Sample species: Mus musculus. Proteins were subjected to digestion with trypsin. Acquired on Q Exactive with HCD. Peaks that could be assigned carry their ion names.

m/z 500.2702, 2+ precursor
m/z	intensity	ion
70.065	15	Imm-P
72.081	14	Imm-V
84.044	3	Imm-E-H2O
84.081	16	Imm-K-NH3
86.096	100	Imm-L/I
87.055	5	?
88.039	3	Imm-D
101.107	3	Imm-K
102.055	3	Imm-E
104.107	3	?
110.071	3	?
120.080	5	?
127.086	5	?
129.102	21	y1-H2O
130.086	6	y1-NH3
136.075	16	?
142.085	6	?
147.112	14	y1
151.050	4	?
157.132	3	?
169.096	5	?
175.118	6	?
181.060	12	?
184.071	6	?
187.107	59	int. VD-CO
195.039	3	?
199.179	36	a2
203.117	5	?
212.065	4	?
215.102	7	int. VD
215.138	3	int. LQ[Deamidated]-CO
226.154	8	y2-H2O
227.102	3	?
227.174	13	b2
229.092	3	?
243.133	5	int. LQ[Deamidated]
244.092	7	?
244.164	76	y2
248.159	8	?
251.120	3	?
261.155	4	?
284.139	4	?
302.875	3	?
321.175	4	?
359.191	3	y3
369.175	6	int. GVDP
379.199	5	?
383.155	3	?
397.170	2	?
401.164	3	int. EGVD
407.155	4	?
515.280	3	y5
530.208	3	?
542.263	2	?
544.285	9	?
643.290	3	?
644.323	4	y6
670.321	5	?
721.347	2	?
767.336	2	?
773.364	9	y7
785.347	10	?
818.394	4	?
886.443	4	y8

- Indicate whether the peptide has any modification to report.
  Yes, record deamidation on Q3.

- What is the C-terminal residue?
  K, that is, lysine.

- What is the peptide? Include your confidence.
  ILQ[Deamidated]EGVDPK
Estimated confidence: 0.99

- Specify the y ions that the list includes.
  y1, y2, y3, y5, y6, y7 and y8.

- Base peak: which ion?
  That's Imm-L/I at m/z 86.096, in other words the immonium ion of leucine or isoleucine.